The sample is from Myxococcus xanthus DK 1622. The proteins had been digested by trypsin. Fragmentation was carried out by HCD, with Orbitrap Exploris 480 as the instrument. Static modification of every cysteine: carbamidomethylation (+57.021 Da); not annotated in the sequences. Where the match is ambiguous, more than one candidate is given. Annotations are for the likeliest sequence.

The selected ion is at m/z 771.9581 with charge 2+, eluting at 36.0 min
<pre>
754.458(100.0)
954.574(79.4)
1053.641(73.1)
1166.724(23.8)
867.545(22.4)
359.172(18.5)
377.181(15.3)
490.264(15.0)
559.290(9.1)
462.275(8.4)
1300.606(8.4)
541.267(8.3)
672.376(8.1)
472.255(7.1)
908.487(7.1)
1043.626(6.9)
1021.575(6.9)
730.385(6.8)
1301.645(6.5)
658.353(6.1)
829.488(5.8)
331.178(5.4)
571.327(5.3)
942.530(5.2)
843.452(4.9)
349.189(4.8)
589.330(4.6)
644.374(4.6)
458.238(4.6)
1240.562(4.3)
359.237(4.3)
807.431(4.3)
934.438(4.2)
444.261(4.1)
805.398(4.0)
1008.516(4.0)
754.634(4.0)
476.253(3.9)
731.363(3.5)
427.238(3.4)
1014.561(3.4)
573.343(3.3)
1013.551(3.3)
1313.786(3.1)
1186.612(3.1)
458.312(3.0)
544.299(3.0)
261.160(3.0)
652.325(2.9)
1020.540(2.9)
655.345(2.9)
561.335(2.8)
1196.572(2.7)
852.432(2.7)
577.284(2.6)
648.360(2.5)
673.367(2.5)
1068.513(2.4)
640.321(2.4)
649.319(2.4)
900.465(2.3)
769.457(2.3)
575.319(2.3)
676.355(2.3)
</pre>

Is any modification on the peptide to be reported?
Negative.

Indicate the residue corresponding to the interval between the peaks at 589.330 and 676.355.
The separation is 87.025, consistent with serine (S) at residue mass 87.032.

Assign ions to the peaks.
y3 +ALR 359.237 | y4 +V 458.312 | y7 +PQA 754.458 | y8 +L 867.545 | y9 +S 954.574 | y10 +V 1053.641 | y11 +I 1166.724 | y12 +F 1313.786 | b4 377.181 | b5 +I 490.264 | b6 +V 589.330 | b7 +S 676.355 | b10 +LPQ 1014.561 | b4-H2O 359.172 | b5-H2O 472.255 | b6-H2O 571.327 | b7-H2O 658.353 | a4 349.189 | a6 561.335 | internal-FI 261.160

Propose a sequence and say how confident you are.
GATFIVSLPQAVALR
Probability correct: 0.90

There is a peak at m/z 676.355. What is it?
The ion b7 accounts for m/z 676.355: the first 7 residues (GATFIVS), charge 1+.